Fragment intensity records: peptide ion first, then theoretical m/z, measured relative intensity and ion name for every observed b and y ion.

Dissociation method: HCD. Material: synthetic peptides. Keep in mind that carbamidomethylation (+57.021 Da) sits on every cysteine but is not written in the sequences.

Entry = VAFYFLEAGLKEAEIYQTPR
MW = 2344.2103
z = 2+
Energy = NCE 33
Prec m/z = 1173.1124
Product m/z,relative abundance,label
171.113,7,b2
175.119,11,y1
272.172,16,y2
318.181,41,b3
373.219,13,y3
481.245,20,b4
501.278,14,y4
628.313,21,b5
664.341,14,y5
741.397,17,b6
777.425,27,y6
859.460,17,y15^2
932.994,28,y16^2
977.505,46,y8
1014.525,30,y17^2
1088.060,25,y18^2
1106.548,60,y9
1123.578,10,y19^2
1234.643,54,y10
1347.727,30,y11
1404.748,94,y12
1475.785,100,y13
1604.828,53,y14
1717.912,23,y15
1864.980,20,y16

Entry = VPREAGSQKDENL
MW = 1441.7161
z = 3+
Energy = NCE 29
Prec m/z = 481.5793
Product m/z,relative abundance,label
132.102,37,y1
197.128,2,b2
246.145,6,y2
277.158,2,b5^2
305.669,3,b6^2
349.185,3,b7^2
353.230,2,b3
413.214,4,b8^2
417.204,3,y7^2
477.262,7,b9^2
482.272,15,b4
534.775,35,b10^2
553.309,12,b5
599.297,65,b11^2
610.331,16,b6
618.309,11,y5
623.805,4,y11^2
656.318,100,b12^2
672.331,86,y12^2
697.363,13,b7
746.368,4,y6
825.421,26,b8
833.400,3,y7
953.516,4,b9

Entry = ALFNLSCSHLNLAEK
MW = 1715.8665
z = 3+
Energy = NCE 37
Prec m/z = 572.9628
Product m/z,relative abundance,label
147.113,66,y1
185.128,100,b2
276.155,45,y2
332.197,6,b3
347.193,46,y3
412.735,20,y7^2
456.251,16,y8^2
460.277,23,y4
536.266,27,y9^2
574.320,64,y5
579.782,96,y10^2
636.324,51,y11^2
687.404,55,y6
693.346,30,y12^2
766.880,19,y13^2
824.462,48,y7
911.495,59,y8
1071.525,46,y9
1158.557,94,y10
1257.604,5,b11
1271.641,19,y11

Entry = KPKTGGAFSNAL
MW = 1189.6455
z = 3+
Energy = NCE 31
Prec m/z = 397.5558
Product m/z,relative abundance,label
132.102,100,y1
203.139,17,y2
226.155,19,b2
320.692,10,b7^2
394.227,21,b8^2
437.743,11,b9^2
640.378,42,b7
787.446,23,b8
874.478,26,b9
988.521,13,b10

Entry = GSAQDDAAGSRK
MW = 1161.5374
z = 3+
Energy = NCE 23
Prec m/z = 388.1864
Product m/z,relative abundance,label
145.061,14,b2
147.113,13,y1
259.656,2,y5^2
295.174,5,y6^2
352.688,3,y7^2
410.201,27,y8^2
447.267,12,y4
474.231,45,y9^2
509.749,100,y10^2
518.305,6,y5
553.265,1,y11^2
589.342,3,y6
704.369,1,y7
819.396,6,y8

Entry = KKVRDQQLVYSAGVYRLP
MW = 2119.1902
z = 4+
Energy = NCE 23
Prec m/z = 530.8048
Product m/z,relative abundance,label
116.071,8,y1
129.102,11,b2^2
274.663,7,y4^2
324.197,8,y5^2
352.708,8,y6^2
365.893,1,b9^3
385.256,6,y3
388.227,5,y7^2
420.247,2,b10^3
431.743,1,y8^2
449.258,7,b11^3
472.937,3,b12^3
491.944,10,b13^3
498.801,7,b8^2
513.274,3,y9^2
524.967,4,b14^3
548.319,100,y4
629.867,20,b10^2
631.355,5,b16^3
647.388,12,y5
669.050,7,b17^3
673.383,24,b11^2
704.409,33,y6
708.902,22,b12^2
737.412,66,b13^2
775.446,6,y7
786.946,8,b14^2
862.478,3,y8

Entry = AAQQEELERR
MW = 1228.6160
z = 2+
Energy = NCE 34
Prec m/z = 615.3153
Product m/z,relative abundance,label
143.081,30,b2
175.119,100,y1
271.140,36,b3
331.220,73,y2
351.698,21,y5^2
399.199,13,b4
416.220,9,y6^2
480.249,16,y7^2
528.241,13,b5
544.278,33,y8^2
573.347,23,y4
579.797,44,y9^2
657.284,11,b6
702.389,18,y5
770.368,4,b7
831.432,14,y6
959.490,19,y7
1055.512,33,b9

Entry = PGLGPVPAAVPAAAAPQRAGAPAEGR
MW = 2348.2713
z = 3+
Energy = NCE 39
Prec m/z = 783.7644
Product m/z,relative abundance,label
155.081,100,b2
175.119,31,y1
181.095,3,y3^2
232.140,52,y2
268.166,41,b3
325.187,44,b4
361.183,3,y3
422.240,14,b5
521.308,12,b6
529.273,10,y5
555.294,5,y11^2
626.331,3,y13^2
657.331,7,y7
661.850,3,y14^2
697.368,2,y15^2
728.369,6,y8
745.895,60,y16^2
760.435,6,b9
795.429,13,y17^2
830.948,17,y18^2
866.466,11,y19^2
914.992,90,y20^2
964.527,5,y21^2
1013.053,9,y22^2
1041.564,8,y23^2
1490.782,7,y16

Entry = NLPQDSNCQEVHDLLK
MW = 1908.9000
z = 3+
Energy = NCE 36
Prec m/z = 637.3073
Product m/z,relative abundance,label
147.113,100,y1
187.144,19,y3^2
228.134,61,b2
260.197,40,y2
313.187,15,y5^2
373.281,47,y3
488.308,35,y4
571.287,23,y9^2
625.367,94,y5
724.435,38,y6
729.338,13,y12^2
769.348,38,b7
793.367,16,y13^2
841.894,40,y14^2
853.478,44,y7
981.536,19,y8
1141.567,28,y9
1255.610,11,y10
1342.642,16,y11
1457.669,32,y12

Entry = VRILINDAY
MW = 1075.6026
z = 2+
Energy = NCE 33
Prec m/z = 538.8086
Product m/z,relative abundance,label
182.081,40,y1
241.676,1,b4^2
253.118,6,y2
256.177,4,b2
298.218,1,b5^2
355.240,2,b6^2
368.145,1,y3
369.261,3,b3
412.753,7,b7^2
482.188,1,y4
482.345,24,b4
595.429,28,b5
709.472,12,b6
824.499,100,b7
895.536,33,b8